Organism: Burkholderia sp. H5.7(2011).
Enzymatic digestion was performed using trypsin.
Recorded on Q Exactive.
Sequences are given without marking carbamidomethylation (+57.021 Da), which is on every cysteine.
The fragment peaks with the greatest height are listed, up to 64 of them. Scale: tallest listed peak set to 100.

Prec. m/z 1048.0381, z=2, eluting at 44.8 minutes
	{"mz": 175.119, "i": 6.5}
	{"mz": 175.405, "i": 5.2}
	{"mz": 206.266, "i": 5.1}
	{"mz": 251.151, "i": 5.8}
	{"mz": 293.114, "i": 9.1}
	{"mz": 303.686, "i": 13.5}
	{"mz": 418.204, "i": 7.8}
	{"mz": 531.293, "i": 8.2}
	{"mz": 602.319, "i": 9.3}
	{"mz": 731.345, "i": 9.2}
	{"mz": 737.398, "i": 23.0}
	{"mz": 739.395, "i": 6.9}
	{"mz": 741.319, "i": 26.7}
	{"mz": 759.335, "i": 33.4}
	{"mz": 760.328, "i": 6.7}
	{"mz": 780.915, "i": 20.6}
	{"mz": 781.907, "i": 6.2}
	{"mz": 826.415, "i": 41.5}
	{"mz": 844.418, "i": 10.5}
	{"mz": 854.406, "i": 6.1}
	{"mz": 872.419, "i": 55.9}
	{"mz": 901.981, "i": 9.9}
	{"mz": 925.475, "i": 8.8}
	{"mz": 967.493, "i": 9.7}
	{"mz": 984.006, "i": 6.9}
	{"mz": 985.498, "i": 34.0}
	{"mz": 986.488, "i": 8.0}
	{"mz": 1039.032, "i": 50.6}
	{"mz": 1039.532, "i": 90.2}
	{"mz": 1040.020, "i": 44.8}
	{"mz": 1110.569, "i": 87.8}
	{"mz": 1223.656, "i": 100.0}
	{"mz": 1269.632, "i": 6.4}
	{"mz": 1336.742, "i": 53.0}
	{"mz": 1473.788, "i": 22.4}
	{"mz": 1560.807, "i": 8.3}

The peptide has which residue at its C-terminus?
It is arginine (R).

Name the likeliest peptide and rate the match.
EYLESHLIANVSHALNER - 0.99

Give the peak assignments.
y11	1223.656
y9	1039.532
y10	1110.569
b7	872.419
y12	1336.742
parent-H2O^2	1039.032
y7	826.415
b8	985.498
b6	759.335
b6-H2O	741.319
y13^2	737.398
y13	1473.788
y14^2	780.915
a7	844.418
y16^2	901.981
b8-H2O	967.493
y5	602.319
b2	293.114
y8	925.475
y14	1560.807
y4	531.293
y3	418.204
y6	739.395
y1	175.119
b11	1269.632
b7-H2O	854.406
int(HL)	251.151